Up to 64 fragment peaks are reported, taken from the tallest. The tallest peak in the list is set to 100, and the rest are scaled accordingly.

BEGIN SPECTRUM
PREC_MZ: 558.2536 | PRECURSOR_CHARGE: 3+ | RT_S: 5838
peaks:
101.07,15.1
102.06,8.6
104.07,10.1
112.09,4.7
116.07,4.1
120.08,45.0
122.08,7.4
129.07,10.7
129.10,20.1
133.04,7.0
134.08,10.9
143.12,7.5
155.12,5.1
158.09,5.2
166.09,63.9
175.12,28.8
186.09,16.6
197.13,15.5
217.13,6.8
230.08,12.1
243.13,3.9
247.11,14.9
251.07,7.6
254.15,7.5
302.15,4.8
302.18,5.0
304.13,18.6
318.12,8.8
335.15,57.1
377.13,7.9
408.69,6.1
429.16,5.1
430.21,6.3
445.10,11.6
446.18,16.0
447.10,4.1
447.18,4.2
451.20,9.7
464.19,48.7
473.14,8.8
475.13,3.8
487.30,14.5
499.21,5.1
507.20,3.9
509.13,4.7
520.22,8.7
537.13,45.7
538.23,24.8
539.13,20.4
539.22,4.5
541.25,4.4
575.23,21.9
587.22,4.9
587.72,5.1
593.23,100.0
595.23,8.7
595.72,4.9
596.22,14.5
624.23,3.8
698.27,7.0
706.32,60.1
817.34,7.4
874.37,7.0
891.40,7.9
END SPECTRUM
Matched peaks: 175.12 y1 +R, 335.15 y2 +C[+57.0215], 464.19 y3 +E, 593.23 y4 +E, 706.32 y5 +I, 891.40 y7 +GQ, 304.13 b2 +[+57.0215]-VM[+15.9949], 451.20 b3 +F, 538.23 b4 +S, 158.09 y1-NH3, 318.12 y2-NH3, 446.18 y3-H2O, 575.23 y4-H2O, 817.34 y6-NH3, 408.69 y6-H2O²⁺, 874.37 y7-NH3, 520.22 b4-H2O, 129.10 a1, 186.09 int GQ, 243.13 int IE, 302.15 int PFG, 430.21 int PFGQ, 101.07 imm(Q), 102.06 imm(E), 112.09 imm(R-NH3), 120.08 imm(F), 133.04 imm(C(cam))
Putative peptide: [+57.0215]-VM[+15.9949]FSPFGQIEEC[+57.0215]R - moderate
Precursor neutral mass: 1671.739 Da

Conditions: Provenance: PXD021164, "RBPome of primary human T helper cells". The sample originates from Homo sapiens. The study maps RNA-binding proteins (the RBPome) of primary T helper cells by UV crosslinking followed by oligo-dT RNA interactome capture and orthogonal organic phase separation. This human RNA interactome capture subset compares UV-crosslinked with non-crosslinked CD4+ T cell blasts cultured under TH0 conditions from separate donors, plus one induced regulatory T cell sample. Recorded for this sample: material: CD4+ T helper cells (TH0 culture); treatment: UV crosslinking; extract: oligo-dT RNA interactome capture eluate, RNase treated. Proteolytic enzyme: trypsin. The fragmentation method was HCD, and the measurements were made on Q Exactive HF.